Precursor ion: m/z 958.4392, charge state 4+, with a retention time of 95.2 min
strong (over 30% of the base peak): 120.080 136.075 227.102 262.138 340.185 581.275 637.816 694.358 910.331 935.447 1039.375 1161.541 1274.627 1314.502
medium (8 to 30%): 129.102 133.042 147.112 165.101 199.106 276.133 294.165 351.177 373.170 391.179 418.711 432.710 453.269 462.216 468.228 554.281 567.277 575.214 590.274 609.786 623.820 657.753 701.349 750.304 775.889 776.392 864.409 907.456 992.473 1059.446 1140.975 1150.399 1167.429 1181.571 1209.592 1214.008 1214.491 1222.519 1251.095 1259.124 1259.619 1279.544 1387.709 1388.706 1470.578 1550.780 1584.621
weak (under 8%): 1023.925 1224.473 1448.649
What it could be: {"RHPYFYAPELLYYANK(cam)YNGVFQEC(cam)C(cam)QAEDK": "70%"}
Fragment assignments: 120.080: F immonium, 129.102: y1-H2O, 133.042: C(cam) immonium, 136.075: Y immonium, 147.112: y1, 199.106: internal PE-CO, 227.102: internal PE, 262.138: y2, 276.133: internal FQ, 294.165: b2, 340.185: internal PEL, 351.177: b5++, 373.170: y3-H2O, 391.179: y3, 432.710: b6++, 453.269: internal PELL, 462.216: y4, 468.228: b7++, 554.281: b4, 575.214: y9-H2O++, 581.275: b9++, 590.274: y5, 637.816: b10++, 657.753: y10++, 694.358: b11++, 701.349: b5, 750.304: y6, 775.889: b12++, 776.392: b12++ iso1, 864.409: b6, 907.456: a7, 910.331: y7, 935.447: b7, 1023.925: y16++, 1039.375: y8, 1059.446: y17++, 1140.975: y18++, 1150.399: y9-NH3, 1161.541: b9, 1167.429: y9, 1209.592: b19++, 1214.008: y19-NH3++, 1222.519: y19++, 1259.124: b20++, 1259.619: b20++ iso1, 1274.627: b10, 1314.502: y10, 1387.709: b11, 1388.706: b11 iso1, 1448.649: y23++, 1470.578: y12, 1550.780: b12, 1584.621: y13

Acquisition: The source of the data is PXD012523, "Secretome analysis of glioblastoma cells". The sample was sourced from Homo sapiens. The sample: strain: LN308 glioblastoma cell line; material: conditioned medium (secretome); medium: serum-free DMEM; extract: ethanol-precipitated proteins, tryptic digest. Proteolysis: trypsin. Acquisition details: instrument Q Exactive, fragmentation HCD.